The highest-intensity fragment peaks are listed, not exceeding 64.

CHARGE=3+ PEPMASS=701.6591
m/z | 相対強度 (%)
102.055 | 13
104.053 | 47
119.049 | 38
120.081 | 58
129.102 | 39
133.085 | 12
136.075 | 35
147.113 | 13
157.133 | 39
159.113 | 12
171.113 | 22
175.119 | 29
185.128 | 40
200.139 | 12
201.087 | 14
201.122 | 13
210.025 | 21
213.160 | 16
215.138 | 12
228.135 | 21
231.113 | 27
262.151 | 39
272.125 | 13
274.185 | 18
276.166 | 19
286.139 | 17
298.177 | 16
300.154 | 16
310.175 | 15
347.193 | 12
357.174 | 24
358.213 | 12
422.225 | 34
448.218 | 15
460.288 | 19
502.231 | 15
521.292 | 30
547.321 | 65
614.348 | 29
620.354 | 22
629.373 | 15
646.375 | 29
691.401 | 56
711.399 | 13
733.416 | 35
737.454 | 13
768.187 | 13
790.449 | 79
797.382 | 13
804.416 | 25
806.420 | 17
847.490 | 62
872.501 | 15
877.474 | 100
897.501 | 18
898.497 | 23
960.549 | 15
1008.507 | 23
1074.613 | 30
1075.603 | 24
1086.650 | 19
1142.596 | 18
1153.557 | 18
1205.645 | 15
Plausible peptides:
* IAAEMVDSMM[Oxidation]MSGSVSAITR	35%
* IAAEMVDSM[Oxidation]MMSGSVSAITR	30%
* IAAEM[Oxidation]VDSMMMSGSVSAITR	20%
Localization is not certain.
From protein: Penicillin-binding protein activator LpoB (VC_1894, Q9KQV4)
Location: 45-64
Taxon: Vibrio cholerae
Precursor neutral mass: 2101.955 Da
Fragment annotation, taking the likeliest candidate: 175.12 [y1] | 276.17 [y2] | 460.29 [y4] | 547.32 [y5] | 733.42 [y7] | 790.45 [y8] | 877.47 [y9] | 1008.51 [y10] | 185.13 [b2] | 358.21 [y7-H2O^2+] | 157.13 [a2] | 272.13 [internal AAE] | 102.06 [immonium E] | 104.05 [immonium M]

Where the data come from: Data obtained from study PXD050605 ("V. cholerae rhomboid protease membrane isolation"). The sample derives from Vibrio cholerae O1 biovar El Tor str. N16961. Proteins were subjected to digestion with trypsin. The peptides were measured on Orbitrap Fusion Lumos.